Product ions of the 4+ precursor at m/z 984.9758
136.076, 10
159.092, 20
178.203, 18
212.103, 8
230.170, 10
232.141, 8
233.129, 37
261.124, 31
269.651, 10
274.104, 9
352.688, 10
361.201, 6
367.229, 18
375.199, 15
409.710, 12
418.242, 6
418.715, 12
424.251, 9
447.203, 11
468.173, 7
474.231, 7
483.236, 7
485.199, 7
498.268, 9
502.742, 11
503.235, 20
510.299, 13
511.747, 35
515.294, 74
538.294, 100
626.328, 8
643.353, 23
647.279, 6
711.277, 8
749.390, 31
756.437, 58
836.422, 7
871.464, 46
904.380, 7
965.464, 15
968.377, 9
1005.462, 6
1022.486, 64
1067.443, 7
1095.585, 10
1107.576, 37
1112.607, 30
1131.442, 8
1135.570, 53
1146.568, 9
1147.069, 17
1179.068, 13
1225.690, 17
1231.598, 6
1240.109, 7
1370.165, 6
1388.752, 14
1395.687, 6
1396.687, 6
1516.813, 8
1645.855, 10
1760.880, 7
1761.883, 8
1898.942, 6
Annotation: {"b3": 538.294, "y5": 515.294, "b8": 1022.486, "y7": 756.437, "b9": 1135.570, "y8": 871.464, "a9": 1107.576, "int PY-CO": 233.129, "b8^2+": 511.747, "b5": 749.390, "int PY": 261.124, "y10": 1112.607, "y6": 643.353, "b8-NH3^2+": 503.235, "imm. W": 159.092, "b1": 367.229, "y11": 1225.690, "b7": 965.464, "b5^2+": 375.199, "y12": 1388.752, "a3": 510.299, "b6^2+": 418.715, "b6-H2O^2+": 409.710, "int PYW": 447.203, "b8-H2O^2+": 502.742, "y14": 1645.855, "tag ion": 230.170, "y10-NH3": 1095.585, "imm. Y": 136.076, "b3^2+": 269.651, "int SEG": 274.104, "b2": 424.251, "y5-NH3": 498.268, "y6-NH3": 626.328, "y2": 232.141, "int NP": 212.103, "y15 M+1": 1761.883, "int PVM(ox)DHD": 711.277, "y13": 1516.813, "b6": 836.422, "b7-H2O^2+": 474.231, "int PNSEG": 485.199, "b7^2+": 483.236, "y15": 1760.880, "b8-NH3": 1005.462, "y4": 418.242, "b11 M+1": 1396.687, "b11": 1395.687}
Putative IDs:
#1 (tmt)-HGNPNSEGLPYWPVM(ox)DHDEQYLQLDIQPSVGR: 0.98
Modified residues: a TMT 6/10/11-plex tag on the N-terminus and oxidation on M15; Theoretical neutral mass: 3935.8740 Da; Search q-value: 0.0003; Protein: Pyrethroid hydrolase Ces2e (Ces2e, Q8BK48); Residues: 497-528; Species: Mus musculus; Neutral mass: 3935.874 Da

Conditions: The biological source of the sample is Mus musculus. Sample details: run type: fraction series; material: liver; genotype: Hlcs floxed; time: 24 h fasted; tmt mix: eGFP-injected control and iCre-injected Hlcs liver knockout; fraction: 15. Protease for the digest: trypsin. The instrument was Orbitrap Fusion Lumos, and the fragmentation method was HCD.